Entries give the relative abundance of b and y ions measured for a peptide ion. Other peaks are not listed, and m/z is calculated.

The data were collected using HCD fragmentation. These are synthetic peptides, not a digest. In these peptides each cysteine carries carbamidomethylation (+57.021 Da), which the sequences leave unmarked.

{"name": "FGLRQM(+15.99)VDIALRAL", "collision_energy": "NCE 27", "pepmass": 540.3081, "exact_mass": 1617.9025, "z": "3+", "ms2": [[132.1019,2,"y(1)"],[203.1390,1,"y(2)"],[205.0972,9,"b(2)"],[272.1843,3,"y(5)^2"],[301.6741,2,"b(5)^2"],[318.1812,1,"b(3)"],[328.7263,7,"y(6)^2"],[359.2401,8,"y(3)"],[375.1918,33,"b(6)^2"],[386.2398,1,"y(7)^2"],[424.7260,14,"b(7)^2"],[435.7740,1,"y(8)^2"],[472.3242,41,"y(4)"],[474.2823,4,"b(4)"],[482.2395,85,"b(8)^2"],[509.2917,1,"y(9)^2"],[538.7815,9,"b(9)^2"],[543.3613,100,"y(5)"],[573.3210,1,"y(10)^2"],[574.3000,4,"b(10)^2"],[602.3409,6,"b(5)"],[651.3715,12,"y(11)^2"],[656.4454,49,"y(6)"],[707.9136,20,"y(12)^2"],[736.4243,47,"y(13)^2"],[744.4112,2,"b(13)^2"],[749.3763,14,"b(6)"],[771.4723,58,"y(7)"],[848.4447,6,"b(7)"],[870.5407,8,"y(8)"],[963.4717,21,"b(8)"],[1017.5761,1,"y(9)"],[1076.5558,1,"b(9)"],[1147.5929,1,"b(10)"]]}

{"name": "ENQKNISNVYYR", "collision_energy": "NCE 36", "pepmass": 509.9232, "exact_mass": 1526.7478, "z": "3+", "ms2": [[175.1190,33,"y(1)"],[244.0928,3,"b(2)"],[251.1264,2,"y(3)^2"],[338.1823,43,"y(2)"],[372.1514,2,"b(3)"],[500.2463,2,"b(4)"],[501.2456,100,"y(3)"],[578.8091,1,"y(9)^2"],[600.3140,41,"y(4)"],[614.2892,13,"b(5)"],[714.3569,60,"y(5)"],[727.3734,3,"b(6)"],[801.3890,37,"y(6)"],[814.4053,1,"b(7)"],[914.4730,6,"y(7)"],[928.4483,1,"b(8)"],[1028.5160,8,"y(8)"]]}

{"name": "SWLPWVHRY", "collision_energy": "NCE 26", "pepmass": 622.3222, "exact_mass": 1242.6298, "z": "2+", "ms2": [[182.0812,15,"y(1)"],[274.1186,62,"b(2)"],[338.1823,4,"y(2)"],[380.6981,2,"y(5)^2"],[387.2027,11,"b(3)"],[429.2245,42,"y(6)^2"],[475.2412,11,"y(3)"],[485.7665,23,"y(7)^2"],[531.7852,5,"b(8)^2"],[574.3096,7,"y(4)"],[760.3889,5,"y(5)"],[769.4032,3,"b(6)"],[857.4417,100,"y(6)"],[970.5258,13,"y(7)"]]}

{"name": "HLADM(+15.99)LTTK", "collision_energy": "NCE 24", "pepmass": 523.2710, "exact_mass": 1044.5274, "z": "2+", "ms2": [[147.1128,5,"y(1)"],[248.1605,10,"y(2)"],[251.1503,82,"b(2)"],[322.1874,5,"b(3)"],[349.2082,5,"y(3)"],[399.6944,3,"b(7)^2"],[437.2143,12,"b(4)"],[584.2497,2,"b(5)"],[609.3276,12,"y(5)"],[697.3338,6,"b(6)"],[724.3546,11,"y(6)"],[795.3917,100,"y(7)"],[798.3815,7,"b(7)"],[899.4291,5,"b(8)"],[908.4758,40,"y(8)"]]}

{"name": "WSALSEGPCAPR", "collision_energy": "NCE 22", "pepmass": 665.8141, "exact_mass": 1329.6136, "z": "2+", "ms2": [[272.1717,25,"y(2)"],[274.1186,20,"b(2)"],[343.2088,7,"y(3)"],[345.1557,25,"b(3)"],[458.2398,19,"b(4)"],[493.7398,3,"y(9)^2"],[529.2584,9,"y(10)^2"],[545.2719,3,"b(5)"],[572.7744,2,"y(11)^2"],[600.2922,25,"y(5)"],[657.3137,100,"y(6)"],[674.3144,10,"b(6)"],[731.3359,8,"b(7)"],[786.3563,32,"y(7)"],[873.3883,88,"y(8)"],[986.4724,39,"y(9)"],[1057.5095,35,"y(10)"],[1059.4564,9,"b(10)"],[1144.5415,15,"y(11)"]]}

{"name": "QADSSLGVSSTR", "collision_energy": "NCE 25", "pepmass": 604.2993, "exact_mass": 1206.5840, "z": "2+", "ms2": [[200.1030,15,"b(2)"],[363.1987,13,"y(3)"],[450.2307,59,"y(4)"],[549.2991,16,"y(5)"],[606.3206,100,"y(6)"],[719.4046,19,"y(7)"],[806.4366,13,"y(8)"],[893.4687,15,"y(9)"],[1008.4956,32,"y(10)"],[1079.5327,10,"y(11)"]]}

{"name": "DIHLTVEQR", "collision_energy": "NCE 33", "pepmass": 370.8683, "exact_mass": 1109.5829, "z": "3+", "ms2": [[175.1190,100,"y(1)"],[303.1775,66,"y(2)"],[366.1772,72,"b(3)"],[432.2201,77,"y(3)"],[479.2613,17,"b(4)"],[531.2885,13,"y(4)"],[580.3090,22,"b(5)"],[632.3362,6,"y(5)"],[745.4203,7,"y(6)"]]}

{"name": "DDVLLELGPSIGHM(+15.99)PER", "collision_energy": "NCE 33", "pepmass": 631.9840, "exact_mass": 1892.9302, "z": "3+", "ms2": [[175.1190,12,"y(1)"],[231.0612,46,"b(2)"],[330.1296,100,"b(3)"],[343.1580,4,"y(5)^2"],[371.6687,5,"y(6)^2"],[401.2143,30,"y(3)"],[428.2107,9,"y(7)^2"],[443.2137,29,"b(4)"],[471.7267,5,"y(8)^2"],[520.2531,48,"y(9)^2"],[548.2497,15,"y(4)"],[548.7639,84,"y(10)^2"],[556.2977,7,"b(5)"],[605.3058,43,"y(11)^2"],[669.8271,20,"y(12)^2"],[685.3086,16,"y(5)"],[726.3692,26,"y(13)^2"],[742.3301,48,"y(6)"],[782.9113,8,"y(14)^2"],[798.4244,1,"b(7)"],[855.4141,10,"y(7)"],[942.4462,10,"y(8)"],[1039.4989,19,"y(9)"],[1096.5204,19,"y(10)"],[1209.6045,7,"y(11)"],[1338.6471,1,"y(12)"]]}

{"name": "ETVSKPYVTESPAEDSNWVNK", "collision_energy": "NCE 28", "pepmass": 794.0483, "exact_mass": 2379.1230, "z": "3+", "ms2": [[147.1128,7,"y(1)"],[231.0975,22,"b(2)"],[261.1557,29,"y(2)"],[330.1660,4,"b(3)"],[417.1980,5,"b(4)"],[452.7424,1,"b(8)^2"],[503.2662,1,"b(9)^2"],[545.2930,6,"b(5)"],[546.3035,8,"y(4)"],[567.7875,3,"b(10)^2"],[580.2725,100,"y(10)^2"],[611.3035,3,"b(11)^2"],[623.7886,23,"y(11)^2"],[660.3464,5,"y(5)"],[688.3099,1,"y(12)^2"],[695.3484,1,"b(13)^2"],[747.3784,15,"y(6)"],[805.4091,10,"b(7)"],[862.4053,24,"y(7)"],[904.4775,12,"b(8)"],[918.4260,3,"y(16)^2"],[982.4734,1,"y(17)^2"],[991.4479,26,"y(8)"],[1005.5251,5,"b(9)"],[1010.9604,1,"b(18)^2"],[1025.9895,2,"y(18)^2"],[1060.4945,1,"b(19)^2"],[1062.4851,19,"y(9)"],[1075.5237,3,"y(19)^2"],[1134.5677,7,"b(10)"],[1159.5378,55,"y(10)"],[1221.5997,14,"b(11)"],[1246.5698,14,"y(11)"],[1375.6124,3,"y(12)"],[1476.6602,3,"y(13)"]]}

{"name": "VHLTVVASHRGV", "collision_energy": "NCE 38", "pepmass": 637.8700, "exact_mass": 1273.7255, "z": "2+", "ms2": [[237.1346,100,"b(2)"],[331.2088,3,"y(3)"],[350.2187,34,"b(3)"],[451.2664,8,"b(4)"],[468.2677,5,"y(4)"],[550.3348,4,"b(5)"],[555.2997,8,"y(5)"],[579.3306,5,"b(11)^2"],[588.3358,8,"y(11)^2"],[626.3369,19,"y(6)"],[725.4053,30,"y(7)"],[824.4737,23,"y(8)"],[925.5214,69,"y(9)"],[1038.6055,72,"y(10)"]]}

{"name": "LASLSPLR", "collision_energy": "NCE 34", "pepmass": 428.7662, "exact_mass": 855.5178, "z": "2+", "ms2": [[175.1190,26,"y(1)"],[185.1284,34,"b(2)"],[272.1605,8,"b(3)"],[288.2030,17,"y(2)"],[385.2558,20,"y(3)"],[472.2878,41,"y(4)"],[585.3719,16,"y(5)"],[672.4039,100,"y(6)"],[743.4410,35,"y(7)"]]}

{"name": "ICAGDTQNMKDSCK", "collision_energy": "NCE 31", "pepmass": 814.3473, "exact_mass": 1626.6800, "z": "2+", "ms2": [[147.1128,9,"y(1)"],[274.1220,71,"b(2)"],[307.1435,16,"y(2)"],[345.1591,15,"b(3)"],[394.1755,31,"y(3)"],[402.1806,4,"b(4)"],[509.2024,29,"y(4)"],[517.2075,11,"b(5)"],[556.2472,10,"y(9)^2"],[613.7606,4,"y(10)^2"],[618.2552,4,"b(6)"],[637.2974,26,"y(5)"],[642.2714,13,"y(11)^2"],[661.2792,2,"b(12)^2"],[677.7899,50,"y(12)^2"],[741.2945,2,"b(13)^2"],[746.3138,4,"b(7)"],[757.8052,100,"y(13)^2"],[768.3379,18,"y(6)"],[860.3567,4,"b(8)"],[882.3808,26,"y(7)"],[991.3972,4,"b(9)"],[1010.4394,13,"y(8)"],[1111.4871,40,"y(9)"],[1226.5140,16,"y(10)"],[1234.5190,10,"b(11)"],[1283.5355,53,"y(11)"],[1321.5511,3,"b(12)"],[1354.5726,87,"y(12)"],[1481.5818,3,"b(13)"],[1514.6033,6,"y(13)"]]}